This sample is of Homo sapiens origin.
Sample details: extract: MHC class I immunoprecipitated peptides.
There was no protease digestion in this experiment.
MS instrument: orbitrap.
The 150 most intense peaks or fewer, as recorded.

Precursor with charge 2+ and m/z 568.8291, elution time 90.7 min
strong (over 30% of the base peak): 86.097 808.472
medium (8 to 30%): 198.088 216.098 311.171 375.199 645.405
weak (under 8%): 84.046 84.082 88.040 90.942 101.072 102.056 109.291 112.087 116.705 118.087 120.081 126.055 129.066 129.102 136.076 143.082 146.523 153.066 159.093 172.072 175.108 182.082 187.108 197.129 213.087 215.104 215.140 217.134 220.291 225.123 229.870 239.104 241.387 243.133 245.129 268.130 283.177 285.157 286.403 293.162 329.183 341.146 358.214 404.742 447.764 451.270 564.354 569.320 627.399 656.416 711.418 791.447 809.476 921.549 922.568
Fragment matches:
  182.082 y1
  451.270 y3
  564.354 y4
  711.418 y5
  808.472 y6
  404.742 y6^2
  921.549 y7
  216.098 b2
  329.183 b3
  791.447 y6-NH3
  198.088 b2-H2O
  311.171 b3-H2O
  197.129 TI-H2O internal
  215.140 TI internal
  217.134 PF-CO internal
  245.129 PF internal
  358.214 IPF internal
  627.399 PFIIR internal
  86.097 immonium L/I
  112.087 immonium R-NH3
  120.081 immonium F
  136.076 immonium Y
  809.476 y6 iso1
Ranking:
1. NTIPFIIRY, confident, 99%
Theoretical neutral mass: 1135.6390 Da
Mass error: +4.1 ppm
Matched intensity: 78%
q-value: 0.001
Source protein: S1 RNA-binding domain-containing protein 1 (SRBD1, Q8N5C6)
Location: 240-248
Measured neutral mass: 1135.644 Da
Order taken from the database: N1-T2, I7-R8